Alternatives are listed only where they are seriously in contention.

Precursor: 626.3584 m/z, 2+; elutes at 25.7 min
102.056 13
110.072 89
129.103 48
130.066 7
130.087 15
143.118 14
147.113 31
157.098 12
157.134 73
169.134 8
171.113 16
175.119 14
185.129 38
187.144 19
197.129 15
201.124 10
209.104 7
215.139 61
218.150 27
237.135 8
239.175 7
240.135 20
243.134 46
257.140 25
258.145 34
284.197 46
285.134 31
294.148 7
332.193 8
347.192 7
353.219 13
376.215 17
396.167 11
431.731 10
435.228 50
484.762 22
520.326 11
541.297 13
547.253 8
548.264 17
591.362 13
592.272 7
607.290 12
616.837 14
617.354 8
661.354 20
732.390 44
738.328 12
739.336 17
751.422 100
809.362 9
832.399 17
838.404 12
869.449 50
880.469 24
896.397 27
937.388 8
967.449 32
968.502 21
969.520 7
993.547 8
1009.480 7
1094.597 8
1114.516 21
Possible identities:
#1 GLIVHAISENAK [very high]
Mods: none | Chemical formula: C55H94N16O17 | Monoisotopic mass: 1250.6983 Da | Error: +3.2 ppm | Matched intensity: 39% | Protein: GNAT family N-acetyltransferase (GPY51_23065, A0A6L9JXS3) | Location: 122-133 | Taxon: Photorhabdus laumondii | Residues the ladder does not order: G1-L2, S8-E9
Peak labels: 102.056: immonium E, 110.072: immonium H, 129.103: y1-H2O, 130.087: y1-NH3, 143.118: a2, 147.113: y1, 171.113: b2, 201.124: y2-NH3, 218.150: y2, 284.197: b3, 332.193: y3, 435.228: y8^2, 484.762: y9^2, 520.326: b5, 548.264: y5, 591.362: b6, 617.354: precursor-H2O^2, 661.354: y6, 732.390: y7, 869.449: y8
Probably co-isolated: GVTLEPLTHQR, charge 2, m/z 625.85; its peaks: 157.098: b2, 175.119: y1, 258.145: b3, 751.422: y6, 880.469: y7, 993.547: y8, 1094.597: y9

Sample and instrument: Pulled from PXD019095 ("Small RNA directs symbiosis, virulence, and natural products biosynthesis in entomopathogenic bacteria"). Species: Photorhabdus laumondii. Protease used: trypsin. Which instrument? Q Exactive.